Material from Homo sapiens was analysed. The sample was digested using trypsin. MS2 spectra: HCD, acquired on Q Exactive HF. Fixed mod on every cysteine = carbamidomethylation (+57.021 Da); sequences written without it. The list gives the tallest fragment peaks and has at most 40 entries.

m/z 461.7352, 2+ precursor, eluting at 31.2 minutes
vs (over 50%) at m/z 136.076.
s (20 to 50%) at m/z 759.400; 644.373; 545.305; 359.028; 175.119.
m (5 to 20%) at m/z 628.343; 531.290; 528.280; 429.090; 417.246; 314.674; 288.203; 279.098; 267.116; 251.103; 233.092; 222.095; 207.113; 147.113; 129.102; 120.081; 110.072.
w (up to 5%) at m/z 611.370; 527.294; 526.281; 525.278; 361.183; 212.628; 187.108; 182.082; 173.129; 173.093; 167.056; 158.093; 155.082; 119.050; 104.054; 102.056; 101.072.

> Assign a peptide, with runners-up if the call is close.
YDVQELR (high)

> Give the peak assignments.
175.119 y1
288.203 y2
417.246 y3
545.305 y4
644.373 y5
759.400 y6
279.098 b2
158.093 y1-NH3
527.294 y4-H2O
528.280 y4-NH3
251.103 a2
101.072 imm. Q
102.056 imm. E
136.076 imm. Y

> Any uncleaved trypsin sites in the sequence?
None.

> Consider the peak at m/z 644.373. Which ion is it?
m/z 644.373 represents y5, namely the last 5 residues (VQELR), charge 1+.

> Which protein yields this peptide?
Annexin A4 (ANXA4, P09525), residues 90 to 96.